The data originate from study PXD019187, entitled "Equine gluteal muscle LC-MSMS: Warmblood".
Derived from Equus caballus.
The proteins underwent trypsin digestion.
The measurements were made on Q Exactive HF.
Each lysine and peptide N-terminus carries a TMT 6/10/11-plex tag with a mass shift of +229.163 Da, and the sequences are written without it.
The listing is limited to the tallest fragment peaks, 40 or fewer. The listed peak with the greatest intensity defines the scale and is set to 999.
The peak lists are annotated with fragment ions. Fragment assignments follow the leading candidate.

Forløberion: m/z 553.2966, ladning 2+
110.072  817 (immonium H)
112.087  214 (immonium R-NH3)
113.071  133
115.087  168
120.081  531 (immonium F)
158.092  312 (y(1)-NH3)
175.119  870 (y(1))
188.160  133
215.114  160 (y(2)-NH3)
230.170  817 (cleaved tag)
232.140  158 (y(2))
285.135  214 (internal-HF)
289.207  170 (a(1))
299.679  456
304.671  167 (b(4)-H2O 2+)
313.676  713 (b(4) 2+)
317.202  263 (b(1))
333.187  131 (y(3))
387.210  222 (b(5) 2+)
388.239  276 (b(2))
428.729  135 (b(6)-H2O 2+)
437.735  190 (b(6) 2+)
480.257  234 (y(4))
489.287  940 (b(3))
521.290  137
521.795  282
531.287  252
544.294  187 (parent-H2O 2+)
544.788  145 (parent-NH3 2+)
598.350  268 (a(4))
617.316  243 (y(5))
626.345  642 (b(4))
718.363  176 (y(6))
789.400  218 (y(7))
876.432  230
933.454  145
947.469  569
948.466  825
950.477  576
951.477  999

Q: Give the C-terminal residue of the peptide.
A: Arginine (R).

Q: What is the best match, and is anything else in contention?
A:
  SATHFTGR, probability 0.99

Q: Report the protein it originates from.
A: NAD(P)H-hydrate epimerase (NAXE, A0A3Q2LNW9), residues 226 to 233.